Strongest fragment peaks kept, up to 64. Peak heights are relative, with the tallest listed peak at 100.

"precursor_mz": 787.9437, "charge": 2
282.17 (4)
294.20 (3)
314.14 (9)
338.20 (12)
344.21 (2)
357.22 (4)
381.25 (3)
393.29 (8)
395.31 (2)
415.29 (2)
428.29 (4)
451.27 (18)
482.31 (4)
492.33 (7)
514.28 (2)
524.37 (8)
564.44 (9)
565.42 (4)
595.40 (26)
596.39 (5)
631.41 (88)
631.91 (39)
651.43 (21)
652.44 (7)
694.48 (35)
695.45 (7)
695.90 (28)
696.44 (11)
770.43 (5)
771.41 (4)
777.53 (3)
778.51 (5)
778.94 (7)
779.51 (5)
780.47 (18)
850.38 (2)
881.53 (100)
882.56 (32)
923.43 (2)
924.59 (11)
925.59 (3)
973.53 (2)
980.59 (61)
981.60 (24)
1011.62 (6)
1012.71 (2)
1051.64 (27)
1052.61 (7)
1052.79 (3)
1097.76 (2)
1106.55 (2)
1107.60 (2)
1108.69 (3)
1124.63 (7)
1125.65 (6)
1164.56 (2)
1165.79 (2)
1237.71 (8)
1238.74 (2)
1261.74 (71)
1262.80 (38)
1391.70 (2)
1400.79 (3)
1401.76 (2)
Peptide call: LAEPLAVTESLLYR, probability 99%
Modifications: none; Matched intensity: 84%; Backbone bonds with an ion: 11 of 13; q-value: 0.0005; Residues whose order the peaks leave open: L1-A2, P4-L5
Marked peaks:
- b3+, 314.14
- y2+, 338.20
- b4-H2O+, 393.29
- y3+, 451.27
- b5+, 524.37
- y4+, 564.44
- y4+ 13C, 565.42
- b6+, 595.40
- b6+ 13C, 596.39
- y11++, 631.41
- y5+, 651.43
- y5+ 13C, 652.44
- b7+, 694.48
- b7+ 13C, 695.45
- y12++, 695.90
- b8-H2O+, 777.53
- precursor-H2O++, 778.94
- y6+, 780.47
- y7+, 881.53
- y7+ 13C, 882.56
- b9+, 924.59
- b9+ 13C, 925.59
- y8+, 980.59
- y8+ 13C, 981.60
- b10+, 1011.62
- b10+ 13C, 1012.71
- y9+, 1051.64
- y9+ 13C, 1052.61
- b11+, 1124.63
- b11+ 13C, 1125.65
- b12+, 1237.71
- b12+ 13C, 1238.74
- y11+, 1261.74
- y11+ 13C, 1262.80
- b13+, 1400.79
- b13+ 13C, 1401.76

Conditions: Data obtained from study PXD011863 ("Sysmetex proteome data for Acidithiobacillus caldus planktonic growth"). Sample species: Acidithiobacillus caldus. Sample details: material: planktonic cells. Cleavage enzyme: trypsin. Source instrument: LTQ Orbitrap Elite. Expect fragment mass errors of up to 0.5 m/z.